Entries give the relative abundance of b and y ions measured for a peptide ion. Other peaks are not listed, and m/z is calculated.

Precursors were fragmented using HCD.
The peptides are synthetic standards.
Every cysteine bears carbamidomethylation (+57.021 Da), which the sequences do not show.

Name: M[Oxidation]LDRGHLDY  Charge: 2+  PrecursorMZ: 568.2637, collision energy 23
182.081  10 "y1+"
261.127  2 "b2+"
297.108  13 "y2+"
363.671  22 "b6++"
376.154  3 "b3+"
410.192  7 "y3+"
420.213  37 "b7++"
477.727  100 "b8++"
532.255  2 "b4+"
547.251  2 "y4+"
589.276  2 "b5+"
604.273  1 "y5+"
726.335  25 "b6+"
760.374  4 "y6+"
839.419  10 "b7+"
875.401  5 "y7+"

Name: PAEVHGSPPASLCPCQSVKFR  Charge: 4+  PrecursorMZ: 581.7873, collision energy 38
169.097  26 "b2+"
175.119  20 "y1+"
267.637  24 "b5++"
296.148  21 "b6++"
298.140  22 "b3+"
318.695  2 "y5++"
322.187  15 "y2+"
339.664  27 "b7++"
341.180  2 "y8+++"
388.190  25 "b8++"
397.208  13 "b4+"
436.717  6 "b9++"
450.282  21 "y3+"
462.740  11 "y7++"
472.235  9 "b10++"
511.266  45 "y8++"
515.751  7 "b11++"
517.259  5 "y13+++"
534.267  10 "b5+"
549.351  13 "y4+"
549.610  6 "y14+++"
591.289  30 "b6+"
636.383  38 "y5+"
647.823  3 "y10++"
678.321  37 "b7+"
691.339  7 "y11++"
726.858  5 "y12++"
764.441  29 "y6+"
775.373  15 "b8+"
823.911  11 "y14++"
924.472  24 "y7+"
943.463  4 "b10+"
1021.525  100 "y8+"
1030.495  5 "b11+"
1143.579  2 "b12+"
1181.555  19 "y9+"
1294.640  4 "y10+"
1381.672  5 "y11+"
1452.709  2 "y12+"
1549.761  2 "y13+"

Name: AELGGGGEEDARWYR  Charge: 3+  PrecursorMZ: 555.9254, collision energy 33
175.119  6 "y1+"
201.087  29 "b2+"
314.171  1 "b3+"
338.182  1 "y2+"
376.204  17 "y5++"
433.717  3 "y6++"
498.238  3 "y7++"
524.262  3 "y3+"
591.270  4 "y9++"
619.781  8 "y10++"
648.292  25 "y11++"
676.803  100 "y12++"
733.345  54 "y13++"
751.400  3 "y5+"
797.866  2 "y14++"

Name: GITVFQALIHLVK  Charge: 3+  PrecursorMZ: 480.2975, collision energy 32
147.113  30 "y1+"
171.113  61 "b2+"
246.181  18 "y2+"
248.666  5 "y4++"
272.160  25 "b3+"
305.208  4 "y5++"
359.265  21 "y3+"
361.750  4 "y6++"
371.229  2 "b4+"
397.268  4 "y7++"
461.298  7 "y8++"
496.324  56 "y4+"
534.832  49 "y9++"
584.366  6 "y10++"
609.408  41 "y5+"
634.890  9 "y11++"
722.492  38 "y6+"
793.529  100 "y7+"
921.588  25 "y8+"
1068.656  42 "y9+"